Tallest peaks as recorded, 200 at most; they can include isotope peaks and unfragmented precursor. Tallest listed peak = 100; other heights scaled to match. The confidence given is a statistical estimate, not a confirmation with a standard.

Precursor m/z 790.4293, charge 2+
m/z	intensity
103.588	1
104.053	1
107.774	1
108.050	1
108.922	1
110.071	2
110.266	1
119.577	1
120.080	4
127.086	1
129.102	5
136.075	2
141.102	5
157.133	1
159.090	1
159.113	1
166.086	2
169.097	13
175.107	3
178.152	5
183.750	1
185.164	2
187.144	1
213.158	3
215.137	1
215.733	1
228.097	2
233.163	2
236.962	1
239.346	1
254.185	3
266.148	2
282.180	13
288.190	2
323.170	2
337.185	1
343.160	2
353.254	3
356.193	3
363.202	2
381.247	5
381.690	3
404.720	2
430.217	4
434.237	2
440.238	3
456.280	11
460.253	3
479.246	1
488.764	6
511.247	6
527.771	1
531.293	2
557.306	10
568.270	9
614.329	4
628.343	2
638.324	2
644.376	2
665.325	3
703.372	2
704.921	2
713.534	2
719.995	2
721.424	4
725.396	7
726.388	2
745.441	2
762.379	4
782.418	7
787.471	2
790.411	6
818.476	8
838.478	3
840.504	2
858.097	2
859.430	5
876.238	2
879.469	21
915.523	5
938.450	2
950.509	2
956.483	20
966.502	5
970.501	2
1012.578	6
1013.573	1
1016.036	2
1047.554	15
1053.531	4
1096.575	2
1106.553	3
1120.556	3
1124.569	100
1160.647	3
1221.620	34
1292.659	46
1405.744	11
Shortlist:
* ASSPPAGPPPPPAPALVG | high
Mods: none
Elemental formula: C73H114N18O21
Theoretical neutral mass: 1578.8406 Da
Precursor error: +2.2 ppm
Share of listed intensity explained: 67%
Backbone bonds with an ion: 12 of 17
Protein match: Mitochondrial import receptor subunit TOM40 homolog (TOMM40, O96008)
Neutral mass: 1578.844 Da
Order not fixed by the main ion series: A1-P4, P5-A6, V17-G18
Identified fragments:
1124.569 → b13
1292.659 → b15
1221.620 → b14
956.483 → b11
169.097 → int. PA
282.180 → int. PAL
1405.744 → b16
456.280 → y5
557.306 → int. PPPPPA
568.270 → b7
818.476 → y9
511.247 → b6
1012.578 → y11
859.430 → b10
141.102 → int. PA-CO
381.247 → int. PALV
915.523 → y10
762.379 → b9
721.424 → y8
1053.531 → b12
665.325 → b8
460.253 → int. PPPPA
175.107 → y2
213.158 → int. LV
1106.553 → b13-H2O
266.148 → int. PPA
1096.575 → a13
185.164 → int. LV-CO
228.097 → b3-H2O
288.190 → y3
323.170 → int. PPAG
343.160 → b4
531.293 → int. PPPAPA
434.237 → int. PPAPA
363.202 → int. PPPA
337.185 → int. PAPA
1013.573 → y11 isotope

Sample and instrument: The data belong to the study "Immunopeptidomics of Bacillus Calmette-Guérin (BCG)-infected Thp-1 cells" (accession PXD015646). The study looks for mycobacterial peptides presented by HLA molecules on THP-1 macrophages infected with BCG, to find new tuberculosis vaccine antigens. HLA class I (W6/32) peptides were eluted from infected cells under several conditions (live or heat-killed BCG, with or without IFN-gamma plus anti-IL10, harvested at 1 or 7 days). Each sample was split into two HPLC fraction pools. Sample conditions: organism: Homo sapiens infected with Mycobacterium bovis BCG; strain: THP-1; material: macrophage-like cells (PMA-differentiated); treatment: infection with BCG-GFP; extract: HLA class I-bound peptides (W6/32 immunoprecipitation); fraction: pooled odd HPLC fractions. These peptides were analyzed without prior protease digestion. Instrument of acquisition: Orbitrap Fusion Lumos.